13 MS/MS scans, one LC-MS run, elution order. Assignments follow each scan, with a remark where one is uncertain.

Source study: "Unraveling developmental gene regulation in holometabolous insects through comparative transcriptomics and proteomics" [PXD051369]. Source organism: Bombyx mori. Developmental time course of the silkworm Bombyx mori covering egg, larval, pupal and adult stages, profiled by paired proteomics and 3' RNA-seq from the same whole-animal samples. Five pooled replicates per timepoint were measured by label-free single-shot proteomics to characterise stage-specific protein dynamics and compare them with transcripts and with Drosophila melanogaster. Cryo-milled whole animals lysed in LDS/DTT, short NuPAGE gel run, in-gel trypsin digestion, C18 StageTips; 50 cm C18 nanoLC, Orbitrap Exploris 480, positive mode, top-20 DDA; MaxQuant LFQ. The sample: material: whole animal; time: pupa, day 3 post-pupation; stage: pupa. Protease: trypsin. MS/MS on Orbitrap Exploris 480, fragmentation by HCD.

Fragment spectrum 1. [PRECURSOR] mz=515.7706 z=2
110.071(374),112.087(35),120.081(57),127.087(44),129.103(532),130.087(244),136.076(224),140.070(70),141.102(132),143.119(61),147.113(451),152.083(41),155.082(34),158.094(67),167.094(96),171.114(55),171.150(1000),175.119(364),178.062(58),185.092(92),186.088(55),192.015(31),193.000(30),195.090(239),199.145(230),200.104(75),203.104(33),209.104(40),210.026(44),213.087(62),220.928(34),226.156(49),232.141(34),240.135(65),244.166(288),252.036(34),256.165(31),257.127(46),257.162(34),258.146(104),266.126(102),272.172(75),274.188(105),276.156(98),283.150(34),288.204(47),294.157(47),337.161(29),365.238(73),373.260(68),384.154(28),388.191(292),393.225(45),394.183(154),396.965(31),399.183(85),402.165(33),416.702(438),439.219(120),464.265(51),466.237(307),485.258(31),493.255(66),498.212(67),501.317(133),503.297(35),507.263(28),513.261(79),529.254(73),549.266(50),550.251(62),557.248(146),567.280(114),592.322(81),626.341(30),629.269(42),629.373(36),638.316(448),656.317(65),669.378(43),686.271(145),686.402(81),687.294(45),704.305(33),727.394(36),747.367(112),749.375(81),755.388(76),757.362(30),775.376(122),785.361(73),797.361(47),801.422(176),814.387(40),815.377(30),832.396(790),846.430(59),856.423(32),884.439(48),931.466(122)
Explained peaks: 147.113 = y1; 276.156 = y2; 439.219 = y3; 567.280 = y4; 638.316 = y5; 775.376 = y6; 388.191 = y6++; 832.396 = y7; 416.702 = y7++; 931.466 = y8; 466.237 = y8++; 199.145 = b2; 256.165 = b3; 393.225 = b4; 464.265 = b5; 592.322 = b6; 755.388 = b7; 129.103 = y1-H2O; 130.087 = y1-NH3; 258.146 = y2-H2O; 549.266 = y4-H2O; 550.251 = y4-NH3; 757.362 = y6-H2O; 814.387 = y7-H2O; 815.377 = y7-NH3; 171.150 = a2; 727.394 = a7; 507.263 = prec-NH3++; 167.094 = int GH-CO; 195.090 = int GH; 200.104 = int AQ; 209.104 = int HA; 266.126 = int GHA; 294.157 = int VGH; 337.161 = int HAQ; 394.183 = int GHAQ; 110.071 = Imm-H; 136.076 = Imm-Y
Sequences that fit: {"VVGHAQYEK": "99%"}

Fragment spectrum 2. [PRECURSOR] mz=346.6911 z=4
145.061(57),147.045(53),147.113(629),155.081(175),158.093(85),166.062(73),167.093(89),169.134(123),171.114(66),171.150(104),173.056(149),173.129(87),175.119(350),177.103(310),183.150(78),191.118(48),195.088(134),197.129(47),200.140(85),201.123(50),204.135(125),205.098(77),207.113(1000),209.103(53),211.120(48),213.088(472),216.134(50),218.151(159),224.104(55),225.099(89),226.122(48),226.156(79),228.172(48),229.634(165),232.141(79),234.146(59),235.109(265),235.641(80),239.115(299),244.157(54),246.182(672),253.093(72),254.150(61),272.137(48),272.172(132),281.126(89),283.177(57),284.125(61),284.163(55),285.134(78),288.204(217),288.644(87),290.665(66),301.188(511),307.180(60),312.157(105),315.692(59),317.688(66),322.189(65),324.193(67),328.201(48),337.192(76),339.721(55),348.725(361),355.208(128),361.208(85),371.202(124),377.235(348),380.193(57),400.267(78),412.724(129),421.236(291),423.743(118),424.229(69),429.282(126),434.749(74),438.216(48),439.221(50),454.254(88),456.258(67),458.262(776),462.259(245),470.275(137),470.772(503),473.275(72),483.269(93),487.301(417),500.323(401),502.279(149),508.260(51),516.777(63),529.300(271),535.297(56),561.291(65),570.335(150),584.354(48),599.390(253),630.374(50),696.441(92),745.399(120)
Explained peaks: 147.113 = y1; 218.151 = y2; 355.208 = y3; 502.279 = y4; 630.374 = y5; 315.692 = y5++; 745.399 = y6; 516.777 = y9++; 424.229 = y11+++; 439.221 = b4; 200.140 = y2-H2O; 201.123 = y2-NH3; 307.180 = y5-NH3++; 421.236 = y7-NH3++; 197.129 = b2-H2O; 508.260 = b5-H2O
Sequences that fit: {"LTHSSIDKFHAK": "90%"}

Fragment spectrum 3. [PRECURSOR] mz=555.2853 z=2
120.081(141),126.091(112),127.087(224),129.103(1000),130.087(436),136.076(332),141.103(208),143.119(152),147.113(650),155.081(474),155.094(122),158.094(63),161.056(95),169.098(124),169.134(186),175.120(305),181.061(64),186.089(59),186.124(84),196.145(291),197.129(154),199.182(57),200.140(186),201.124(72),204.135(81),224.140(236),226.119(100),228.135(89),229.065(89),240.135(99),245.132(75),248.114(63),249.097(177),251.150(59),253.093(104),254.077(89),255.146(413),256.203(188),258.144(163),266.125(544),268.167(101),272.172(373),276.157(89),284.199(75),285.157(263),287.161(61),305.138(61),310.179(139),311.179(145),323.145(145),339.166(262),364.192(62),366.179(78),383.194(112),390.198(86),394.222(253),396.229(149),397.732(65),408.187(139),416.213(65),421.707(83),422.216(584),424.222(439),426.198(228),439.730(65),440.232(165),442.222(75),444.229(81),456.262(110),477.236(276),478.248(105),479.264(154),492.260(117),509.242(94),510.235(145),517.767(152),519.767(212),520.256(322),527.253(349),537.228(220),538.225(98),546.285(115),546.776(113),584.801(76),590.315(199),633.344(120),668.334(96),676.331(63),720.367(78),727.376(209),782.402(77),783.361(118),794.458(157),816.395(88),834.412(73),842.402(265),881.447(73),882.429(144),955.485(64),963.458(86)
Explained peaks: 147.113 = y1; 276.157 = y2; 390.198 = y3; 477.236 = y4; 590.315 = y5; 727.376 = y6; 364.192 = y6++; 842.402 = y7; 421.707 = y7++; 955.485 = y8; 478.248 = y8++; 155.081 = b2; 268.167 = b3; 383.194 = b4; 520.256 = b5; 633.344 = b6; 720.367 = b7; 834.412 = b8; 963.458 = b9; 129.103 = y1-H2O; 130.087 = y1-NH3; 258.144 = y2-H2O; 816.395 = b8-H2O; 127.087 = a2; 492.260 = a5; 546.285 = prec-H2O++; 546.776 = prec-NH3++; 366.179 = int LDH; 479.264 = int LDHL
Sequences that fit: {"[+26.0157]-AGLDHLSNEK": "45%"}

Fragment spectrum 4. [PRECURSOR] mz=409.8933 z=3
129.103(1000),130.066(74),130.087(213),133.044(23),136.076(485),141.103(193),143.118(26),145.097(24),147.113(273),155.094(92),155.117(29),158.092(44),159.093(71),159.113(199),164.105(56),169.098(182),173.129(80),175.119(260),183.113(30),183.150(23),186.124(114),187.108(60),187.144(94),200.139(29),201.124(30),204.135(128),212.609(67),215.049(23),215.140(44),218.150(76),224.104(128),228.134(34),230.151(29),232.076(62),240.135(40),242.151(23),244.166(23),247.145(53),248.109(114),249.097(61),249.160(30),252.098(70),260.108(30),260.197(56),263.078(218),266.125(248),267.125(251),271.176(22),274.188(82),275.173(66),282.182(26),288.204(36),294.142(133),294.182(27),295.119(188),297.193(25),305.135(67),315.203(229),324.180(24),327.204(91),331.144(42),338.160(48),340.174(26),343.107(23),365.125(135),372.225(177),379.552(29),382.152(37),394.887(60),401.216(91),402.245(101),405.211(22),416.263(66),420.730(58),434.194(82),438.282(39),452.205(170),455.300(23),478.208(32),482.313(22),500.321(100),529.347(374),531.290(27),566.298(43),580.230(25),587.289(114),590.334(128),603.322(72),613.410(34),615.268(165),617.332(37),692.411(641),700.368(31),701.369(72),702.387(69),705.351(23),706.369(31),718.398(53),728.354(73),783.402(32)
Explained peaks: 147.113 = y1; 218.150 = y2; 315.203 = y3; 500.321 = y4; 613.410 = y5; 266.125 = b2; 452.205 = b3; 615.268 = b4; 728.354 = b5; 129.103 = y1-H2O; 130.087 = y1-NH3; 200.139 = y2-H2O; 201.124 = y2-NH3; 297.193 = y3-H2O; 482.313 = y4-H2O; 242.151 = y4-NH3++; 249.097 = b2-NH3; 434.194 = b3-H2O; 478.208 = int QWY; 136.076 = Imm-Y; 159.093 = Imm-W
Sequences that fit: {"HQWYLK[+57.0215]PAK": "75%"}

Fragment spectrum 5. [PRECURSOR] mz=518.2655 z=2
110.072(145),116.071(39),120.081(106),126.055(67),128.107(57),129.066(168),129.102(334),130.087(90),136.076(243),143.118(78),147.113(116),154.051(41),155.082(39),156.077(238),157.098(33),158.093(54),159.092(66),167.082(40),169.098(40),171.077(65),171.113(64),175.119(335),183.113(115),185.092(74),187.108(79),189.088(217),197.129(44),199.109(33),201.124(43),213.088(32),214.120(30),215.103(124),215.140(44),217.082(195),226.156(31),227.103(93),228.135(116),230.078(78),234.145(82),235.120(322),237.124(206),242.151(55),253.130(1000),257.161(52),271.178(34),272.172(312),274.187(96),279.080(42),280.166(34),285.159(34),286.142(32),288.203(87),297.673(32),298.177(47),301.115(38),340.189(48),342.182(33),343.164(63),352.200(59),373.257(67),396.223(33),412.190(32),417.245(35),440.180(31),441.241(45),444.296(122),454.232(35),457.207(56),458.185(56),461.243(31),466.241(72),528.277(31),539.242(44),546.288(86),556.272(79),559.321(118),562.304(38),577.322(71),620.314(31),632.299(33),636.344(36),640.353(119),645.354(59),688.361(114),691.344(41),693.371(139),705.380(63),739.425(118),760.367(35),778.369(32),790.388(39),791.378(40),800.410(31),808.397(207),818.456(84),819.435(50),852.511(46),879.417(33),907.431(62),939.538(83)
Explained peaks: 156.077 = y1; 253.130 = y2; 352.200 = y3; 466.241 = y4; 636.344 = y6; 693.371 = y7; 808.397 = y8; 454.232 = y9++; 129.066 = b2; 228.135 = b3; 343.164 = b4; 457.207 = b6; 235.120 = y2-H2O; 562.304 = y5-NH3; 790.388 = y8-H2O; 791.378 = y8-NH3; 230.078 = int DGG; 285.159 = int GLN; 286.142 = int AVD; 110.072 = Imm-H
Sequences that fit: {"GAVDGGLNVPH": "99%"}

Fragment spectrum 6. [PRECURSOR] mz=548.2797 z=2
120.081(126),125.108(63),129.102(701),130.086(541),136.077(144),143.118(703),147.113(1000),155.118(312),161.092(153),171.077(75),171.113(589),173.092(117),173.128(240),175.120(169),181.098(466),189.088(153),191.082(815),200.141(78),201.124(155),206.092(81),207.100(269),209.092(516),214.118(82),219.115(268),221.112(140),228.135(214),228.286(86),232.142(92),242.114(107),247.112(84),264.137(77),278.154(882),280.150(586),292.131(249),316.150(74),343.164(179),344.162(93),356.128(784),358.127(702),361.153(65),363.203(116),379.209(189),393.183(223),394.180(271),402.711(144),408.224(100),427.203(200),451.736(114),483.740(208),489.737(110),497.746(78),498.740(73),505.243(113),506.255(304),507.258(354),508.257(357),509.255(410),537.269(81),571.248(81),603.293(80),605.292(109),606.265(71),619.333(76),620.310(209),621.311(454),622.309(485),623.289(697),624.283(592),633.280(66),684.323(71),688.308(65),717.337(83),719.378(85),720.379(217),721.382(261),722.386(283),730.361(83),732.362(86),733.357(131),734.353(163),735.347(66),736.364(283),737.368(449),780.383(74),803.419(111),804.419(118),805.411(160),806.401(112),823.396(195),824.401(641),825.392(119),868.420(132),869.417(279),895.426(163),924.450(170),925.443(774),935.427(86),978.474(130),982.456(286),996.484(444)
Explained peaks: 175.120 = y1; 232.142 = y2; 379.209 = y3; 508.257 = y4; 623.289 = y5; 736.364 = y6; 823.396 = y7; 924.450 = y8; 171.113 = b2; 606.265 = y5-NH3; 978.474 = y9-NH3; 489.737 = y9-NH3++; 143.118 = a2; 120.081 = Imm-F; 509.255 = y4 13C; 737.368 = y6 13C; 824.401 = y7 13C
Sequences that fit: {"VATSIDEFGR at M+1": "90%"}

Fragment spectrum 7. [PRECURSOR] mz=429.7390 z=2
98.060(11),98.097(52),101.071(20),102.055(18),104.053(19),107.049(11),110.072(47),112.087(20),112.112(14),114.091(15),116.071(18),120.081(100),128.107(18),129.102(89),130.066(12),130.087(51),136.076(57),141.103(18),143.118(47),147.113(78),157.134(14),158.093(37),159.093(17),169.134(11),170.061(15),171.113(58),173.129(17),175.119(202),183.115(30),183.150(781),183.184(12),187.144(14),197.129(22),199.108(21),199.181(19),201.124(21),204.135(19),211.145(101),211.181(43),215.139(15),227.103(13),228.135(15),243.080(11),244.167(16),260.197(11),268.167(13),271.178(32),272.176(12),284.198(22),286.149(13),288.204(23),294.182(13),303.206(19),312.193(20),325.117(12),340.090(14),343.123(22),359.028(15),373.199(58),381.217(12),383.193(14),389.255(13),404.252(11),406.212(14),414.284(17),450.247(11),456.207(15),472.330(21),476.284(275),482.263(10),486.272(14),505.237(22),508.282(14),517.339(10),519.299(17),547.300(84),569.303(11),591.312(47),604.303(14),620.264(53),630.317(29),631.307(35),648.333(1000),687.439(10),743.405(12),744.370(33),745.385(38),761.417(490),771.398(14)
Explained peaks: 175.119 = y1; 288.204 = y2; 389.255 = y3; 476.284 = y4; 591.312 = y5; 648.333 = y6; 761.417 = y7; 211.145 = b2; 268.167 = b3; 383.193 = b4; 158.093 = y1-NH3; 271.178 = y2-NH3; 630.317 = y6-H2O; 631.307 = y6-NH3; 743.405 = y7-H2O; 183.150 = a2; 143.118 = int IG-CO; 171.113 = int IG; 187.144 = int TL-CO; 197.129 = int TL-H2O; 215.139 = int TL; 112.087 = Imm-R-NH3
Sequences that fit: {"PIGDSTLR": "99%"}

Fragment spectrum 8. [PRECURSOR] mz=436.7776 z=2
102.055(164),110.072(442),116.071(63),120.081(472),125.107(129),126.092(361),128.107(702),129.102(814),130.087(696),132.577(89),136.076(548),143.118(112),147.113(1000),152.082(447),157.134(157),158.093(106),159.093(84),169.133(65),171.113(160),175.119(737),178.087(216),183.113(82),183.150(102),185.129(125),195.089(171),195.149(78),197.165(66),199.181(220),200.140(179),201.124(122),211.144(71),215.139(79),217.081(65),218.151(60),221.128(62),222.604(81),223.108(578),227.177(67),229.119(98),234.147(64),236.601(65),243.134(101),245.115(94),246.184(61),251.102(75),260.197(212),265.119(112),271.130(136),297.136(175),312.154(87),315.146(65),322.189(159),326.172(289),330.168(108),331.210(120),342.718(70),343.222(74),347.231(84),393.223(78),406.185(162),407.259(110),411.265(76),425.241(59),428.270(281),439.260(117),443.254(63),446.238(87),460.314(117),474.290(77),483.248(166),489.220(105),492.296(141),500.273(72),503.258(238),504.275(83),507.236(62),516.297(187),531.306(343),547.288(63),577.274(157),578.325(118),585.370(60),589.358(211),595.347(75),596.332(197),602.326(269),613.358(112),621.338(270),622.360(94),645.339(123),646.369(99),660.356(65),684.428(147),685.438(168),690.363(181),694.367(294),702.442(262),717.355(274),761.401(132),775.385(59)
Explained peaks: 147.113 = y1; 260.197 = y2; 460.314 = y4; 589.358 = y5; 702.442 = y6; 171.113 = b1; 500.273 = b4; 613.358 = b5; 129.102 = y1-H2O; 130.087 = y1-NH3; 684.428 = y6-H2O; 342.718 = y6-H2O++; 483.248 = b4-NH3; 595.347 = b5-H2O; 596.332 = b5-NH3; 143.118 = a1; 312.154 = int LES-H2O; 330.168 = int LES; 443.254 = int LESL; 102.055 = Imm-E
Sequences that fit: {"[+42.0106]-KLESLIK": "80%", "[+42.0106]-KLESLLK": "10%"}
These differ only by I and L, which have the same mass.

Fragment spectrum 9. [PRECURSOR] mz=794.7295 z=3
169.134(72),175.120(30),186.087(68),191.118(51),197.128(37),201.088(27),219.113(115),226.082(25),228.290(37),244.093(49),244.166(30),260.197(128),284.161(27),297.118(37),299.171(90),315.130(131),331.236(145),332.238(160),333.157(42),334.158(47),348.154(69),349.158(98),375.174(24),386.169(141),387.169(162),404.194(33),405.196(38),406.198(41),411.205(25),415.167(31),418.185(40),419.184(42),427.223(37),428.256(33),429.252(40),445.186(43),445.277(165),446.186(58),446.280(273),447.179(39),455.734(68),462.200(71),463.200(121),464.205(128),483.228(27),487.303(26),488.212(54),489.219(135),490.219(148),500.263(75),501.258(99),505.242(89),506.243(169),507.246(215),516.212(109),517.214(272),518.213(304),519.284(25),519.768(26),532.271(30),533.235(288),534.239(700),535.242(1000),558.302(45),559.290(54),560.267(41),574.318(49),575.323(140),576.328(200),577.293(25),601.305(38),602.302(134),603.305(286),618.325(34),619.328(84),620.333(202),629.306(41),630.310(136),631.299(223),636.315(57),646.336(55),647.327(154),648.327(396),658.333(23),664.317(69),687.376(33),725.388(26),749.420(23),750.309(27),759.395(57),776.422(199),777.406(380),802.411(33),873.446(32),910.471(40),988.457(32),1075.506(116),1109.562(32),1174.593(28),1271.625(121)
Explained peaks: 175.120 = y1; 487.303 = y4; 687.376 = y6; 802.411 = y7; 873.446 = y8; 988.457 = y9; 1075.506 = y10; 1174.593 = y11; 1271.625 = y12; 636.315 = y12++; 725.388 = b8; 910.471 = b11; 1109.562 = b14
Sequences that fit: {"TPASPTAVAGGAGAPVSDADAELQAR at M+2": "90%"}

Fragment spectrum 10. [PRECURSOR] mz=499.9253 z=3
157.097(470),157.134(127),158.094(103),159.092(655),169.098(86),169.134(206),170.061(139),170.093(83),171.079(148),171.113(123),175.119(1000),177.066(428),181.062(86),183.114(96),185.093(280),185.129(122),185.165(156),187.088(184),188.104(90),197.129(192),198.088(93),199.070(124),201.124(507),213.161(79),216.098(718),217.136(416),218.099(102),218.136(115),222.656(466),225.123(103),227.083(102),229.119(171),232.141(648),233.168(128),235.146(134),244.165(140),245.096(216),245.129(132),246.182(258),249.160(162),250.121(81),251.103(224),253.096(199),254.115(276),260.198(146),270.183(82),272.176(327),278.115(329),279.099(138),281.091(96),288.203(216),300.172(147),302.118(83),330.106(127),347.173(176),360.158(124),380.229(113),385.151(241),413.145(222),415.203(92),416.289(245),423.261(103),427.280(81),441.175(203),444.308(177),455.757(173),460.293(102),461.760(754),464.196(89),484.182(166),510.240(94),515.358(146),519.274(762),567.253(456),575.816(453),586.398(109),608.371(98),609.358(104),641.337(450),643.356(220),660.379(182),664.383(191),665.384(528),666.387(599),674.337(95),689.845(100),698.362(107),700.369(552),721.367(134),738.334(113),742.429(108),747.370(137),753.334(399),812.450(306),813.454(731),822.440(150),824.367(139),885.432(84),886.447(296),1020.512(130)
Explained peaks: 175.119 = y1; 444.308 = y3; 222.656 = y3++; 660.379 = y5; 380.229 = y6++; 461.760 = y7++; 519.274 = y8++; 575.816 = y9++; 641.337 = y10++; 698.362 = y11++; 216.098 = b2; 158.094 = y1-NH3; 427.280 = y3-NH3; 643.356 = y5-NH3; 742.429 = y6-NH3; 1020.512 = y8-NH3; 689.845 = y11-NH3++; 198.088 = b2-H2O; 199.070 = b2-NH3; 188.104 = a2; 360.158 = int MID
Sequences that fit: {"TNMIDYVTDIRR at M+1": "99%"}

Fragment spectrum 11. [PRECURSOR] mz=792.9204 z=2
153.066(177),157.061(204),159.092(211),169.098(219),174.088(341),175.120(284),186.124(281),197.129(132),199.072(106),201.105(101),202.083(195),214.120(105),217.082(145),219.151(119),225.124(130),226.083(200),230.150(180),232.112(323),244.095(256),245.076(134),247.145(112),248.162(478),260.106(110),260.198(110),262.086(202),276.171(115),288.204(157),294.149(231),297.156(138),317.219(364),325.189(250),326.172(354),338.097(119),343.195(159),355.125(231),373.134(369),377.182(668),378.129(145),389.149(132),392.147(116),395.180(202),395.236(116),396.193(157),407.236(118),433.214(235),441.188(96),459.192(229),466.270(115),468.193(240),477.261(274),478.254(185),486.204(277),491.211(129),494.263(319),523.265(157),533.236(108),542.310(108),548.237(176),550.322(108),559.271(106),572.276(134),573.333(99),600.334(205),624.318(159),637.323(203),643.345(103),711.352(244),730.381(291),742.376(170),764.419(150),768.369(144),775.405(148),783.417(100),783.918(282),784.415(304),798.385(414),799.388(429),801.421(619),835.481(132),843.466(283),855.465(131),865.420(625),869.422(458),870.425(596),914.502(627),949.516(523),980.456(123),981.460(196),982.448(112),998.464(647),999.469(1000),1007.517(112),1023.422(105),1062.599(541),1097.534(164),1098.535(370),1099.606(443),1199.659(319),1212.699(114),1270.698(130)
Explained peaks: 248.162 = y2; 395.236 = y3; 643.345 = y5; 730.381 = y6; 843.466 = y7; 914.502 = y8; 1099.606 = y9; 550.322 = y9++; 1212.699 = y10; 244.095 = b2; 373.134 = b3; 742.376 = b6; 855.465 = b7; 230.150 = y2-H2O; 226.083 = b2-H2O; 355.125 = b3-H2O; 711.352 = b12-NH3++; 783.918 = prec-H2O++; 784.415 = prec-NH3++; 396.193 = int TFF
Sequences that fit: {"ENELK[+57.0215]ALSTFFTK": "90%"}

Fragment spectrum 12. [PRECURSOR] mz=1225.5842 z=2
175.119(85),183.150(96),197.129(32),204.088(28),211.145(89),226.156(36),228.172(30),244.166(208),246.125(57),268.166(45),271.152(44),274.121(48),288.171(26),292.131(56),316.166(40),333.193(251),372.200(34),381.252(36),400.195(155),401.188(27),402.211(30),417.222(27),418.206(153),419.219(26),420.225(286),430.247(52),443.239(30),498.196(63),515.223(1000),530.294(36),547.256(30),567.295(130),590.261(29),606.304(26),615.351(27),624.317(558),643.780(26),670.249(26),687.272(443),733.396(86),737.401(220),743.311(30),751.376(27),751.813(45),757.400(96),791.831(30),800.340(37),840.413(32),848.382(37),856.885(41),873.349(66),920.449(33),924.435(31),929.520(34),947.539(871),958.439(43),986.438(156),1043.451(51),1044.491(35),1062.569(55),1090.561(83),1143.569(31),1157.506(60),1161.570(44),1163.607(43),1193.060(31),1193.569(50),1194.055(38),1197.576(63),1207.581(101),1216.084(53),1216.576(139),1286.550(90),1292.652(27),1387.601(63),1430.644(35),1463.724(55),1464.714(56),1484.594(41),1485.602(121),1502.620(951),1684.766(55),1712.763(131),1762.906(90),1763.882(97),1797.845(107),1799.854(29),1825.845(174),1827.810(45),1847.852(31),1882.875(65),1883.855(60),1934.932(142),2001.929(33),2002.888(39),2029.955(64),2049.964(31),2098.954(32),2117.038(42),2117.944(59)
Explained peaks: 333.193 = y2; 420.225 = y3; 567.295 = y4; 624.317 = y5; 737.401 = y6; 947.539 = y8; 1062.569 = y9; 1163.607 = y10; 1292.652 = y11; 1463.724 = y13; 1934.932 = y17; 2049.964 = y18; 271.152 = b2; 400.195 = b3; 515.223 = b4; 687.272 = b6; 873.349 = b7; 986.438 = b8; 1043.451 = b9; 1157.506 = b10; 1286.550 = b11; 643.780 = b11++; 1387.601 = b12; 1502.620 = b13; 751.813 = b13++; 800.340 = b14++; 1712.763 = b15; 856.885 = b15++; 1825.845 = b16; 1882.875 = b17; 316.166 = y2-NH3; 402.211 = y3-H2O; 606.304 = y5-H2O; 929.520 = y8-H2O; 498.196 = b4-NH3; 670.249 = b6-NH3; 1485.602 = b13-NH3; 791.831 = b14-NH3++; 2098.954 = b19-H2O; 372.200 = a3; 958.439 = a8; 1684.766 = a15; 1797.845 = a16; 1216.084 = prec-H2O++; 1216.576 = prec-NH3++; 183.150 = int PL-CO; 211.145 = int PL; 246.125 = int SW-CO; 274.121 = int SW; 292.131 = int GFS; 381.252 = int PLIG; 615.351 = int PLIGFS
Sequences that fit: {"RNEN[+0.9840]GDWLGNETDPLIGFSWK at M+1": "90%"}

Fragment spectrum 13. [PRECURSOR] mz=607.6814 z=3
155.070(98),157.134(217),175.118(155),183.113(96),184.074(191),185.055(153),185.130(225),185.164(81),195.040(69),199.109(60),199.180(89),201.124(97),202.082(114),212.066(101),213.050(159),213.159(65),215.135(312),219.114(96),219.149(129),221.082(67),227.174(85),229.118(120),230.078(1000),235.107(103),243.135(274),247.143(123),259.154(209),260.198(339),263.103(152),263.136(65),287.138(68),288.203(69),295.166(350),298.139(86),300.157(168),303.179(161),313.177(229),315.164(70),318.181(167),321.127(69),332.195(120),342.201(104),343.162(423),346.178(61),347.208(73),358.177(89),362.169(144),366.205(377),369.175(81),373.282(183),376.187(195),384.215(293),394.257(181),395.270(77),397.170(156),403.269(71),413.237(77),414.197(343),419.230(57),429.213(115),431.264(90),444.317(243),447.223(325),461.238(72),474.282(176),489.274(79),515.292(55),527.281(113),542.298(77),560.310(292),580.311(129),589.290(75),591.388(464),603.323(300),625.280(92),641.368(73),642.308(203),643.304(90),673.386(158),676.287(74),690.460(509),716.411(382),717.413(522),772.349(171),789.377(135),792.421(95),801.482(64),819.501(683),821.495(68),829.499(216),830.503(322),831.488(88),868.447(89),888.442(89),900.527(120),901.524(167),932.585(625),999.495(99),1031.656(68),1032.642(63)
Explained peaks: 260.198 = y2; 373.282 = y3; 444.317 = y4; 591.388 = y5; 690.460 = y6; 819.501 = y7; 932.585 = y8; 1031.656 = y9; 230.078 = b2; 343.162 = b3; 414.197 = b4; 527.281 = b5; 642.308 = b6; 789.377 = b7; 888.442 = b8; 801.482 = y7-H2O; 212.066 = b2-H2O; 213.050 = b2-NH3; 397.170 = b4-NH3; 625.280 = b6-NH3; 772.349 = b7-NH3; 202.082 = a2; 315.164 = a3; 300.157 = int ALD; 318.181 = int VFA; 332.195 = int FAI; 342.201 = int VLE; 362.169 = int DFV; 376.187 = int LDF; 413.237 = int LALD; 431.264 = int VFAI; 447.223 = int ALDF; 489.274 = int FVLE
Sequences that fit: {"DNLALDFVLEVFAIIK at M+1": "99%"}